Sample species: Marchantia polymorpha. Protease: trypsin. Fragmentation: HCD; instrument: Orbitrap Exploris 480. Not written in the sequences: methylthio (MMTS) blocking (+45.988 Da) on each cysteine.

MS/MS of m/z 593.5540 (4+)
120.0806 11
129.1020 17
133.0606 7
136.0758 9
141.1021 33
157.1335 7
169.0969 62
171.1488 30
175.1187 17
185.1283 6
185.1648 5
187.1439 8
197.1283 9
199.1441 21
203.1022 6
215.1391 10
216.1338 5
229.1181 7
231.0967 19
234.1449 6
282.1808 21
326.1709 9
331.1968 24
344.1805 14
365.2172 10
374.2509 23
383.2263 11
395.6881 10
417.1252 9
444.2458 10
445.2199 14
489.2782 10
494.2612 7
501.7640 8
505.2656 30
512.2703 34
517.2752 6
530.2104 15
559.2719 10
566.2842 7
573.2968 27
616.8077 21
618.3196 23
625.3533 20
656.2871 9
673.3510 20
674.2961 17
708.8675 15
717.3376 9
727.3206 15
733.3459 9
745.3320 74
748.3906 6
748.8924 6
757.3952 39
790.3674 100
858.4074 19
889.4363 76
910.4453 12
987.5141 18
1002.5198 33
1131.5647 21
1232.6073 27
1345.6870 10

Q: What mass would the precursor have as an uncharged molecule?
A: The expression (m/z − 1.00728) × 4 evaluates to 2370.187 Da.

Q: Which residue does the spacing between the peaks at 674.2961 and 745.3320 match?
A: The difference is 71.0359, which corresponds to alanine (A), residue mass 71.0371.

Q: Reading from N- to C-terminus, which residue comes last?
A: It is arginine (R).

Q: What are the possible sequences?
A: {"SKLDDDAIPALTEIVGDEDKAR": "99%"}

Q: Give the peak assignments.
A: internal PA-28 at 141.1021; internal AI-28 at 157.1335; internal PA at 169.0969; y(1) at 175.1187; internal AI at 185.1283; internal LT-28 at 187.1439; internal LT-18 at 197.1283; internal TE-28 at 203.1022; internal LT at 215.1391; b(2) at 216.1338; internal LD at 229.1181; internal TE at 231.0967; internal AIP at 282.1808; internal LTE-18 at 326.1709; internal LTE at 344.1805; y(3) at 374.2509; internal PALT at 383.2263; y(7)(2+) at 395.6881; internal DDDA at 417.1252; b(4) at 444.2458; y(8)(2+) at 445.2199; y(4) at 489.2782; y(9)(2+) at 501.7640; y(14)(3+) at 505.2656; internal PALTE at 512.2703; b(5) at 559.2719; y(10)(2+) at 566.2842; y(11)(2+) at 616.8077; y(5) at 618.3196; internal PALTEI at 625.3533; b(6)-18 at 656.2871; y(12)(2+) at 673.3510; b(6) at 674.2961; y(13)(2+) at 708.8675; a(7) at 717.3376; b(7)-18 at 727.3206; y(6) at 733.3459; b(7) at 745.3320; y(14)-18(2+) at 748.3906; y(14)-18(2+) iso1 at 748.8924; y(14)(2+) at 757.3952; y(7) at 790.3674; y(8) at 889.4363; y(9) at 1002.5198; y(10) at 1131.5647; y(11) at 1232.6073; y(12) at 1345.6870

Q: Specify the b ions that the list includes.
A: b2, b4, b5, b6 and b7.

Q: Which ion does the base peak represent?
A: m/z 790.3674 is identified as y(7), representing the last 7 residues (GDEDKAR), charge 1+.

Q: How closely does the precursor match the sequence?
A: Compared with the calculated m/z (593.5551), the error amounts to -1.9 ppm.

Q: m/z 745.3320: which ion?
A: That peak, m/z 745.3320, is b(7): the first 7 residues (SKLDDDA), charge 1+.